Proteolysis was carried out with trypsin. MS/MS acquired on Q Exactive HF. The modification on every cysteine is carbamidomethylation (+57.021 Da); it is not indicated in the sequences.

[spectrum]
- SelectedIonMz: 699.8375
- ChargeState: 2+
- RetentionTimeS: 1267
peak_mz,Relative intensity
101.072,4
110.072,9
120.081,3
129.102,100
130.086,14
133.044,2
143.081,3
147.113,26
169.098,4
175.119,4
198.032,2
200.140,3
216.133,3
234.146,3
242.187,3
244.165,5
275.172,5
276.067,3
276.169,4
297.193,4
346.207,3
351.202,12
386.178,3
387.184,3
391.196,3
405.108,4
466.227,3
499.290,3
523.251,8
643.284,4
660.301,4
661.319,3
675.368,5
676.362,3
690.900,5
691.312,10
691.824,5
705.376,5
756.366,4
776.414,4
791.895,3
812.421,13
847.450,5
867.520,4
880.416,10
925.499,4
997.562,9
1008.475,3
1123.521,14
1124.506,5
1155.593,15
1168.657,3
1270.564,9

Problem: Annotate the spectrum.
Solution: 101.072 imm Q; 120.081 imm F; 129.102 y1-H2O+; 130.086 y1-NH3+; 147.113 y1+; 276.169 b2+; 351.202 y3+; 391.196 b3+; 466.227 y4+; 523.251 y5+; 691.312 parent-NH3++; 880.416 y8+; 1008.475 y9+; 1270.564 y11+

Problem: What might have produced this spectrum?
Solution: KFDQTQQGDGFK (prob. 99%)
Likely also present: CDEM(ox)AASATEAVK/2 at m/z 699.80, with 405.108 b3+; 705.376 y7+; 776.414 y8+; 847.450 y9+